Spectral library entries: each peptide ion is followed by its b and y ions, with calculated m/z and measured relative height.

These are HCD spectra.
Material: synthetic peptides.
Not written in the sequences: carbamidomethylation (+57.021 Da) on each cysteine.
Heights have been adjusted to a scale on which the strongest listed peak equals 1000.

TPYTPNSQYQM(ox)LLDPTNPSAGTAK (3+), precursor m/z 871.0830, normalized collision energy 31
147.1128:636 "y1+"
199.1077:233 "b2+"
218.1499:156 "y2+"
319.1976:13 "y3+"
362.1711:171 "b3+"
447.2562:120 "y5+"
463.2187:259 "b4+"
472.2458:395 "y10++"
534.2882:102 "y6+"
631.3409:906 "y7+"
716.3610:245 "y14++"
861.9220:292 "y16++"
889.4050:395 "b8+"
943.4843:1000 "y10+"
1026.4888:16 "y19++"
1058.5112:631 "y11+"
1075.0151:53 "y20++"
1171.5953:117 "y12+"
1284.6794:66 "y13+"
1327.5624:88 "b11+"
1431.7148:117 "y14+"

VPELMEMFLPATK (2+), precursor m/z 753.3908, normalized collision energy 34
147.1128:83 "y1+"
197.1284:169 "b2+"
248.1605:190 "y2+"
319.1976:64 "y3+"
326.1711:193 "b3+"
416.2504:1000 "y4+"
439.2551:61 "b4+"
529.3344:120 "y5+"
570.2956:18 "b5+"
676.4028:124 "y6+"
699.3382:35 "b6+"
703.8566:56 "y12++"
807.4433:117 "y7+"
830.3787:27 "b7+"
936.4859:197 "y8+"
977.4471:38 "b8+"
1067.5264:223 "y9+"
1180.6105:189 "y10+"
1309.6531:86 "y11+"
1406.7058:25 "y12+"

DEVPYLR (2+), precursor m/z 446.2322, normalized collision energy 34
175.1190:169 "y1+"
245.0768:602 "b2+"
274.6632:144 "y4++"
288.2030:49 "y2+"
344.1452:9 "b3+"
451.2664:87 "y3+"
548.3191:1000 "y4+"
647.3875:151 "y5+"

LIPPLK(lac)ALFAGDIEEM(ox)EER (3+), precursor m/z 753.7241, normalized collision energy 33
175.1190:394 "y1+"
227.1754:369 "b2+"
290.6234:40 "y4++"
304.1616:295 "y2+"
421.2809:30 "b4+"
433.2041:170 "y3+"
580.2396:273 "y4+"
709.2821:541 "y5+"
734.4811:54 "b6+"
805.5182:221 "b7+"
838.3247:1000 "y6+"
918.6023:203 "b8+"
951.4088:232 "y7+"
1016.9984:279 "y17++"
1065.6707:64 "b9+"
1066.4358:136 "y8+"
1123.4572:504 "y9+"
1194.4943:286 "y10+"
1308.7562:31 "b12+"
1341.5627:141 "y11+"

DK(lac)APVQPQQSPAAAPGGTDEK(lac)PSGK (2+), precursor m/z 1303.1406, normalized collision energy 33
316.1503:220 "b2+"
387.1874:346 "b3+"
388.2191:702 "y4+"
711.3672:206 "b6+"
1144.5481:1000 "y11+"
1145.5691:313 "y23++"
1215.5852:208 "y12+"
1454.7122:325 "y15+"

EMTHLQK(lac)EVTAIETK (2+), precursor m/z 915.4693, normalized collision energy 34
147.1128:533 "y1+"
248.1605:1000 "y2+"
377.2031:427 "y3+"
470.7315:101 "b7++"
490.2871:310 "y4+"
499.1969:495 "b4+"
535.2527:226 "b8++"
561.3243:265 "y5+"
612.2810:527 "b5+"
635.3108:287 "b10++"
662.3719:225 "y6+"
734.9039:402 "y12++"
740.3396:464 "b6+"
761.4404:161 "y7+"
785.4278:164 "y13++"
890.4829:230 "y8+"
940.4557:325 "b7+"
1069.4983:512 "b8+"
1090.5990:298 "y9+"
1168.5667:375 "b9+"
1218.6576:338 "y10+"
1269.6144:128 "b10+"
1331.7417:340 "y11+"
1340.6515:235 "b11+"
1453.7356:256 "b12+"
1582.7781:107 "b13+"

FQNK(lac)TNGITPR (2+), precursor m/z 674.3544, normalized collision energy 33
175.1190:87 "y1+"
272.1661:262 "y5++"
272.1717:262 "y2+"
276.1343:339 "b2+"
329.1876:49 "y6++"
373.2194:281 "y3+"
390.1772:69 "b3+"
479.7694:9 "y8++"
486.3035:39 "y4+"
536.7909:16 "y9++"
543.3250:158 "y5+"
590.2933:68 "b4+"
600.8202:8 "y10++"
657.3679:287 "y6+"
691.3409:7 "b5+"
758.4155:616 "y7+"
862.4053:6 "b7+"
958.5316:250 "y8+"
975.4894:6 "b8+"
1072.5746:1000 "y9+"
1200.6332:23 "y10+"

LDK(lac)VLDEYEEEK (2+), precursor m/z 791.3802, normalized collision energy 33
147.1128:271 "y1+"
229.1183:154 "b2+"
276.1554:310 "y2+"
405.1980:131 "y3+"
429.2344:1000 "b3+"
534.2406:214 "y4+"
826.3465:143 "y6+"
941.3735:604 "y7+"
1054.4575:870 "y8+"
1153.5259:568 "y9+"

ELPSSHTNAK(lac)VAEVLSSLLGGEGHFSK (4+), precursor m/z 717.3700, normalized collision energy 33
147.1128:337 "y1+"
234.1448:160 "y2+"
243.1339:292 "b2+"
288.1505:235 "y5++"
340.1867:199 "b3+"
577.3088:156 "y17+++"
761.3577:233 "y7+"
818.3792:1000 "y8+"
866.4003:250 "b8+"
931.4632:725 "y9+"
937.4374:295 "b9+"
1131.5793:212 "y11+"
1218.6113:260 "y12+"